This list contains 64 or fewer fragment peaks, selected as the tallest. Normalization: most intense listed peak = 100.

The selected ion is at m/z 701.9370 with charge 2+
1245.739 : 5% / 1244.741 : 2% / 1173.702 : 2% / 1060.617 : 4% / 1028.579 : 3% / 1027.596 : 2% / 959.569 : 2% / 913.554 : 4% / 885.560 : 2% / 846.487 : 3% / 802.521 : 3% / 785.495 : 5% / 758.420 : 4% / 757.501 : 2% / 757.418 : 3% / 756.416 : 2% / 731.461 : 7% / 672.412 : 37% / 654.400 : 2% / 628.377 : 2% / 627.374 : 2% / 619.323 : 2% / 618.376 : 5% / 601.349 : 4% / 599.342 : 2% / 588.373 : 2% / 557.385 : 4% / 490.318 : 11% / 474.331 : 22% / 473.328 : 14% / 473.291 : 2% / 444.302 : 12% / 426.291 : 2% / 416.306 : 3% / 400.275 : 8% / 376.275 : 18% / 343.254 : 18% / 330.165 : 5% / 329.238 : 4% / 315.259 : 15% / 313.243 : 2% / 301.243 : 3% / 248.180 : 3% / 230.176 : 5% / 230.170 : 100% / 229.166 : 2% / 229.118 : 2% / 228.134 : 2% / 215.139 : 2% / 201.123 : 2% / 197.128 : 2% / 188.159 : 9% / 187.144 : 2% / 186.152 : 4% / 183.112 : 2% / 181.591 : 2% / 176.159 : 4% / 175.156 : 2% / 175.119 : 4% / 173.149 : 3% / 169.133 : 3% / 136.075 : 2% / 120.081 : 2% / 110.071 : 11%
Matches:
* (+229.16)-LTLDLQNK(+229.16) (99%)
Modified residues: a TMT 6/10/11-plex tag on the N-terminus and a TMT 6/10/11-plex tag on K8
Error: -0.2 ppm
Matched intensity: 63%
Measured neutral mass: 1401.859 Da
Residues whose order the peaks leave open: none
Annotated peaks: 230.17: whole tag; 672.41: b4; 343.25: b1; 376.28: y1; 315.26: a1; 444.30: b2; 490.32: y2; 731.46: y4; 330.17: internal TLD; 618.38: y3; 785.50: b5; 913.55: b6; 1060.62: y7; 601.35: y3-NH3; 557.39: b3; 416.31: a2; 846.49: y5; 959.57: y6; 473.29: y2-NH3; 1027.60: b7; 757.50: a5; 654.40: b4-H2O; 885.56: a6; 426.29: b2-H2O

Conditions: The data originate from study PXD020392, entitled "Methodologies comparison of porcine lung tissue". The origin of the sample is Sus scrofa domesticus. Recorded for this sample: material: lung tissue; tmt mix: control and hydrogen sulfide inhalation lung samples; fraction: fraction 4. The digest was prepared with trypsin. Which instrument and fragmentation? Orbitrap Fusion Lumos and HCD.